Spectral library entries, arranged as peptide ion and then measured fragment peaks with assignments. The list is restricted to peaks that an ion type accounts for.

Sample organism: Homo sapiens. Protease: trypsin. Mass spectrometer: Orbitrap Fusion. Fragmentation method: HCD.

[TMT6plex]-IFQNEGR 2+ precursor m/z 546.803
230.169=999[whole tag] 232.140=485[y2] 175.119=302[y1] 343.253=300[b1] 158.092=299[y1-NH3]
750.348=295[y6] 490.321=240[b2] 315.258=219[a1] 618.380=218[b3] 732.420=138[b4]
120.081=128[imm. F] 861.457=123[b5] 215.113=118[y2-NH3] 276.132=68[internal FQ] 458.199=60[y4-NH3]
590.380=60[a3] 244.091=58[internal NE] 833.471=58[a5] 603.282=54[y5]
Conf.: 99%

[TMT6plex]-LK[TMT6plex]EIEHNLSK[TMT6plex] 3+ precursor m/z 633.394
376.276=999[y1] 230.170=858[whole tag] 672.417=223[y4-H2O] 690.435=218[y4] 536.346=199[b5^2]
463.307=197[y2] 343.254=183[b1] 415.279=169[b3^2] 576.393=163[y3] 661.888=125[b7^2]
827.483=117[y5] 604.871=109[b6^2] 1071.671=100[b5]
Conf.: 99%

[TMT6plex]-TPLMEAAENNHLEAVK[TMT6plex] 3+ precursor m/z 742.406
675.423=999[y4] 230.170=709[whole tag] 376.275=636[y1] 788.505=624[y5] 546.380=594[y3]
331.217=503[b1] 801.437=435[b5] 475.345=339[y2] 872.473=332[b6] 1300.639=290[b10]
672.395=271[b4] 943.508=263[b7] 541.355=246[b3] 303.223=242[a1] 1072.552=236[b8]
1186.595=183[b9] 657.414=153[y4-H2O] 925.565=125[y6] 223.156=114[internal HL-CO] 211.143=111[internal PL]
251.150=102[internal HL] 719.849=95[b11^2 isotope] 719.349=93[b11^2] 183.149=89[internal PL-CO] 513.359=75[a3]
463.285=71[y6^2] 252.109=68[internal NH]
Conf.: 99%

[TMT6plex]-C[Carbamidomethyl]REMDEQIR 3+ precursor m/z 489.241
230.170=999[whole tag] 175.118=647[y1] 461.207=500[b5^2] 545.304=367[y4] 158.092=255[y1-NH3]
525.728=248[b6^2] 660.328=238[y5] 658.314=215[b3-NH3] 589.751=198[b7^2] 529.275=135[b2-NH3]
416.259=116[y3] 288.203=110[y2] 920.408=105[y7] 390.199=104[b1]
Conf.: 99%

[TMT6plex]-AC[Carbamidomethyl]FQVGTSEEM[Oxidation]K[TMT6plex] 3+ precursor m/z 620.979
230.170=999[whole tag] 376.275=450[y1] 736.363=381[b4] 461.237=283[b2] 120.081=282[imm. F]
608.306=173[b3] 588.351=155[y3-CH4SO] 459.312=140[y2-CH4SO] 506.279=99[y2-NH3] 708.367=92[a4]
580.314=83[a3] 892.457=82[b6] 804.423=81[y5-CH4SO] 523.310=81[y2] 652.356=72[y3]
962.494=70[y7-CH4SO] 835.430=69[b5]
Conf.: 99%

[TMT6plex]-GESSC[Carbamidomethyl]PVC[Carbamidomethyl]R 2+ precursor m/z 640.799
750.329=999[b5] 175.119=747[y1] 722.332=508[a5] 133.043=507[imm. C(cam)] 514.243=440[y4-NH3]
230.170=402[whole tag] 318.122=402[y2-NH3] 590.297=378[b4] 169.133=349[internal PV-CO] 865.364=298[y7]
531.270=274[y4] 946.445=264[b7] 918.456=255[a7] 416.234=240[b2] 503.265=232[b3]
158.092=194[y1-NH3] 388.239=193[a2] 357.157=179[internal C[Carbamidomethyl]PV] 572.287=178[b4-H2O] 335.149=148[y2]
632.290=119[precursor-NH3^2] 287.190=116[b1] 197.128=110[internal PV] 778.331=98[y6] 631.790=88[precursor-H2O^2]
994.412=87[y8] 732.313=85[b5-H2O]
Conf.: 99%